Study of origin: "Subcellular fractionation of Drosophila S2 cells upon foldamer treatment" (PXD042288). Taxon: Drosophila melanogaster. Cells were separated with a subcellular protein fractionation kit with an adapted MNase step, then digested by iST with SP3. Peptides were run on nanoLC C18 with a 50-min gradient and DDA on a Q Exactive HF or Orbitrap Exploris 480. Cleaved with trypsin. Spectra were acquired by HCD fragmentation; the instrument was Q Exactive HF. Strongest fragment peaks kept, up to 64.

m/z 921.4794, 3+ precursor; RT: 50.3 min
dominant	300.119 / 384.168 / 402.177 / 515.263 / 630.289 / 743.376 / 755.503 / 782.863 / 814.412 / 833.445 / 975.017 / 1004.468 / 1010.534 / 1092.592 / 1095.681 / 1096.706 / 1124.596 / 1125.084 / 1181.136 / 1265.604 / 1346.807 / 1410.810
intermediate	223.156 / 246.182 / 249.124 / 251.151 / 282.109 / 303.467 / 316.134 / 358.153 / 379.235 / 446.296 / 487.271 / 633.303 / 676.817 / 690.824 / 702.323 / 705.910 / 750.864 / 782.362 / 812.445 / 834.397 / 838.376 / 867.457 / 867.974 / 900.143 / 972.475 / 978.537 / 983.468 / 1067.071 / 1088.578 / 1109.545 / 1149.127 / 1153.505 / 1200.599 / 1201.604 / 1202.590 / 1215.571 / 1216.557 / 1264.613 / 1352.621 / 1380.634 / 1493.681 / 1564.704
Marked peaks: 223.16 is HI-CO internal | 246.18 is y(2) | 251.15 is HI internal | 316.13 is PAM(+15.99) internal | 384.17 is b(3)-H2O | 402.18 is b(3) | 446.30 is y(4) | 487.27 is a(4) | 515.26 is b(4) | 630.29 is b(5) | 676.82 is b(13)(2+) | 705.91 is y(14)(2+) | 743.38 is b(6) | 755.50 is y(7) | 814.41 is b(7) | 833.45 is y(25)(3+) | 867.46 is y(17)(2+) | 900.14 is precursor-CH4SO(3+) | 975.02 is y(20)(2+) | 978.54 is y(21)-CH4SO(2+) | 1004.47 is b(20)(2+) | 1010.53 is y(21)(2+) | 1067.07 is y(22)(2+) | 1092.59 is y(23)-CH4SO(2+) | 1095.68 is y(11) | 1109.55 is b(22)(2+) | 1124.60 is y(23)(2+) | 1149.13 is y(24)-CH4SO(2+) | 1181.14 is y(24)(2+) | 1202.59 is b(24)(2+) | 1215.57 is b(12) | 1346.81 is y(14)-CH4SO | 1352.62 is b(13) | 1410.81 is y(14)
Interpretation: YTHIDIAGSAGEHPAM(+15.99)PTAAPLVSLVK (confidence 0.99)
Modifications: oxidation on M16; Formula: C123H196N32O38S; Calculated mass: 2761.4109 Da; Intensity explained: 61%; Protein: Dipeptidase B, isoform A (Dip-B, Q9VFQ9); Protein positions: 477-503; Residues whose order the peaks leave open: Y1-T2, G8-A10, G11-E12, P14-M16, P17-A20, P21-L22, V26-K27